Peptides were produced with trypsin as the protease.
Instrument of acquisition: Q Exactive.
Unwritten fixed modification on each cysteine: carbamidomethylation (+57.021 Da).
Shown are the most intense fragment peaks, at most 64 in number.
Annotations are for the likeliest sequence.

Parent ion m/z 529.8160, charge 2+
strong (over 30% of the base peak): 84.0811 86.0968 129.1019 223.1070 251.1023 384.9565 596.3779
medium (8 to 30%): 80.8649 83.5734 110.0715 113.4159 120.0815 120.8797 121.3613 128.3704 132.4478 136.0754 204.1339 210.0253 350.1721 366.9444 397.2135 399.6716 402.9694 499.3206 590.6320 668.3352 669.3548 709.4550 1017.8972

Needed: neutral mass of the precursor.
Taking the proton mass 1.00728 off the m/z and then multiplying by 2 gives 1057.617 Da.

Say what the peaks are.
204.1339 = y2 +GK | 499.3206 = y5 +PVV | 596.3779 = y6 +P | 709.4550 = y7 +L | 251.1023 = b2 +SY | 350.1721 = b3 +V | 129.1019 = y1-H2O | 223.1070 = a2 | 84.0811 = immonium K-NH3 | 86.0968 = immonium L/I | 136.0754 = immonium Y

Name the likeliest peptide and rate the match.
SYVLPPVVGK
Probability correct: 99%

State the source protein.
Uncharacterized protein (C3747_26g241, A0A2V2X530, Trypanosoma cruzi), residues 53 to 62; it is shared, with other genes numbering 1.

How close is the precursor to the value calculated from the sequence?
Calculated m/z: 529.8159; error: +0.3 ppm.

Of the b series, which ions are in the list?
b2 and b3.